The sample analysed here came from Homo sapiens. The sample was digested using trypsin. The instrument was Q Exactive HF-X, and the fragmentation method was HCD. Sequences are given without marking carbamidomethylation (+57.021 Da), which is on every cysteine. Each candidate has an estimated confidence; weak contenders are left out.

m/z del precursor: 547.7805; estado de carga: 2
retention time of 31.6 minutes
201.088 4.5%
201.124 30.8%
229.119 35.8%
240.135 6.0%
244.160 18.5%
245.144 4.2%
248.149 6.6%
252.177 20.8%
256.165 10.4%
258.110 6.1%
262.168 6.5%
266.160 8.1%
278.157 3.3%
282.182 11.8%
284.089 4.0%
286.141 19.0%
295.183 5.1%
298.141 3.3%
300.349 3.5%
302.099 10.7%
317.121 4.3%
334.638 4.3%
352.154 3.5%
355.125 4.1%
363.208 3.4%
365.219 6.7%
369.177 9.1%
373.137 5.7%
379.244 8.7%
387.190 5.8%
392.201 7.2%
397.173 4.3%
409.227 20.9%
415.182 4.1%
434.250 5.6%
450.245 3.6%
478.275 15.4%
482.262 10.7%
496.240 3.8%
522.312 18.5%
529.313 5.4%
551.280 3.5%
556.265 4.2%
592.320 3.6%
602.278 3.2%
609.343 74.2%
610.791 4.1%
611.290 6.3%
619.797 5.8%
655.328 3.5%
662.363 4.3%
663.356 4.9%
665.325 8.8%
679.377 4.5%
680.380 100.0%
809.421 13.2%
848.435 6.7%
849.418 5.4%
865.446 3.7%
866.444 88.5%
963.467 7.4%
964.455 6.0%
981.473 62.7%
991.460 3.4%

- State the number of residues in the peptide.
  10 residues.

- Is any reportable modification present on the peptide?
  Reportable modification: yes; a heavy SILAC label on R10.

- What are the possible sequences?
  1) LDGEASINNR(+6.02): almost certain, 99%

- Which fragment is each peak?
  295.183  y2
409.227  y3
522.312  y4
609.343  y5
680.380  y6
809.421  y7
866.444  y8
981.473  y9
229.119  b2
286.141  b3
415.182  b4
278.157  y2-NH3
392.201  y3-NH3
592.320  y5-NH3
662.363  y6-H2O
663.356  y6-NH3
848.435  y8-H2O
849.418  y8-NH3
963.467  y9-H2O
397.173  b4-H2O
201.124  a2
387.190  a4
201.088  int EA
258.110  int GEA
284.089  int DGE-H2O
302.099  int DGE
373.137  int DGEA

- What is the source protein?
  Activator of 90 kDa heat shock protein ATPase homolog 1 (AHSA1, O95433), residues 64 to 73.